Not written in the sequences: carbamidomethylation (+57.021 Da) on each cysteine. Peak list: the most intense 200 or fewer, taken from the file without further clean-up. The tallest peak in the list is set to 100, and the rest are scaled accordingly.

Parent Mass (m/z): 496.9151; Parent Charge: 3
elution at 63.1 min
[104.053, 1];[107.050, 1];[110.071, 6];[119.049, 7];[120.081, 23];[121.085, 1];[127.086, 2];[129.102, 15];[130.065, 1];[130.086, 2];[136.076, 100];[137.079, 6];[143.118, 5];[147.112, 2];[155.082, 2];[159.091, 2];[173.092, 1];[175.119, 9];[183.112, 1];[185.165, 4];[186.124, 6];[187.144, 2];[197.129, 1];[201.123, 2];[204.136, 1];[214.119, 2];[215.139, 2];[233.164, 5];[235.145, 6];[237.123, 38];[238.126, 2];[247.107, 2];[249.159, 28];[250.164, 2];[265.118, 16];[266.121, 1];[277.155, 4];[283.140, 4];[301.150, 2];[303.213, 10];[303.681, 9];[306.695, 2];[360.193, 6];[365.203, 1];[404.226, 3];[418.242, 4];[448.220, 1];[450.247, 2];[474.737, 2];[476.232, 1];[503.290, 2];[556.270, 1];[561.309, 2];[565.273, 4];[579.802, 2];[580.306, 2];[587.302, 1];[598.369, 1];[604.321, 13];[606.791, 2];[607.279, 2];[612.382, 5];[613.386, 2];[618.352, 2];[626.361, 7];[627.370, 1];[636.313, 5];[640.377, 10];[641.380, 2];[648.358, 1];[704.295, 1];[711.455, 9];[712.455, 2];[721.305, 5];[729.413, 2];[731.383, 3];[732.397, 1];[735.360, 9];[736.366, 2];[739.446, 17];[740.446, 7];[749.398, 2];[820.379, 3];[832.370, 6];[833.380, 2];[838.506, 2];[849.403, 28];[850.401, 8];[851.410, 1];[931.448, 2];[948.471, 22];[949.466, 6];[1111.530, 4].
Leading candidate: YLTYVNMWDRK - 0.99
Modified residues: none; Chemical formula: C69H101N17O18S; Bonds covered: 9 of 10; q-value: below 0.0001; Protein match: Amino acid ABC transporter ATP-binding protein (IGS65_001115, A0AAX1K3Q1)
Peak labels: 147.112 y1; 303.213 y2; 418.242 y3; 604.321 y4; 735.360 y5; 849.403 y6; 948.471 y7; 474.737 y7++; 1111.530 y8; 556.270 y8++; 606.791 y9++; 277.155 b2; 129.102 y1-H2O; 130.086 y1-NH3; 587.302 y4-NH3; 832.370 y6-NH3; 931.448 y7-NH3; 360.193 b3-H2O; 249.159 a2; 186.124 int. VN-CO; 187.144 int. LT-CO; 197.129 int. LT-H2O; 214.119 int. VN; 215.139 int. LT; 237.123 int. TY-CO; 247.107 int. TY-H2O; 265.118 int. TY; 104.053 imm(M); 136.076 imm(Y); 159.091 imm(W); 137.079 imm(Y) iso1; 238.126 int. TY-CO iso1; 250.164 a2 iso1; 266.121 int. TY iso1; 736.366 y5 iso1; 833.380 y6-NH3 iso1; 850.401 y6 iso1; 851.410 y6 iso2; 949.466 y7 iso1

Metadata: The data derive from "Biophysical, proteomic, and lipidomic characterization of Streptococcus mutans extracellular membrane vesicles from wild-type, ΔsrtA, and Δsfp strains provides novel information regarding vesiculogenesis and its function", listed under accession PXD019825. The origin of the sample is Streptococcus mutans serotype C. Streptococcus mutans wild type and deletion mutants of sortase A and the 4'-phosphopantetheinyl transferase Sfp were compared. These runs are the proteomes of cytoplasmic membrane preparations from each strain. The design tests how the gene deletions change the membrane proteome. Sample conditions: material: cytoplasmic membrane; medium: Terleckyj defined medium; genotype: wild type. Enzyme used for proteolysis: trypsin. MS/MS acquired on Q Exactive HF.